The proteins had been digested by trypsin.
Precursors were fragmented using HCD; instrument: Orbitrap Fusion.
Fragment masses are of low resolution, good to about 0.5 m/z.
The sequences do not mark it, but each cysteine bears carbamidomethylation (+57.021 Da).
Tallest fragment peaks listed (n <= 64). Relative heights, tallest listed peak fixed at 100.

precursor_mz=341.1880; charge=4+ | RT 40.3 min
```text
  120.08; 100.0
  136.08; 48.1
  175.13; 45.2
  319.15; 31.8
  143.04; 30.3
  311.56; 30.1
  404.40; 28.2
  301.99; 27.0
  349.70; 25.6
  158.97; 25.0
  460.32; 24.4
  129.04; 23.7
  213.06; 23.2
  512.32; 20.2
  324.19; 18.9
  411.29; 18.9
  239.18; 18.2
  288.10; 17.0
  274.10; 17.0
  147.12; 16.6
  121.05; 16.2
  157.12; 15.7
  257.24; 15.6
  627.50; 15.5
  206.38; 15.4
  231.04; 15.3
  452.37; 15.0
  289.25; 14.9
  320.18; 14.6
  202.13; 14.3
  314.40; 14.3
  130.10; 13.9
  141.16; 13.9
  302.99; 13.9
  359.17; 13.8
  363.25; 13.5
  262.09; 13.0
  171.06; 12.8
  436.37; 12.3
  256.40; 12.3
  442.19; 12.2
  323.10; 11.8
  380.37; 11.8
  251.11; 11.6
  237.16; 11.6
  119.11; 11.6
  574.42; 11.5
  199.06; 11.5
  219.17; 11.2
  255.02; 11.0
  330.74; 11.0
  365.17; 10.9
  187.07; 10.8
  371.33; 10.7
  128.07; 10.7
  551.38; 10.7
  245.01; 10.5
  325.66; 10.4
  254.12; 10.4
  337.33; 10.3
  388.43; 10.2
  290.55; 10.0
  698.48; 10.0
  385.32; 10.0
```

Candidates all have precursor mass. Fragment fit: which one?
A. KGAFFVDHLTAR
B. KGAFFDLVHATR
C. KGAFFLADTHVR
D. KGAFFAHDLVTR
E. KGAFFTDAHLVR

Chosen: C (KGAFFLADTHVR).

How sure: 99%
Peak annotations: Imm-F at 120.08; y1-H2O at 157.12; y1 at 175.13; b3-H2O at 239.18; b3 at 257.24; y6++ at 349.70; y3 at 411.29; y4 at 512.32; b5 at 551.38; y6 at 698.48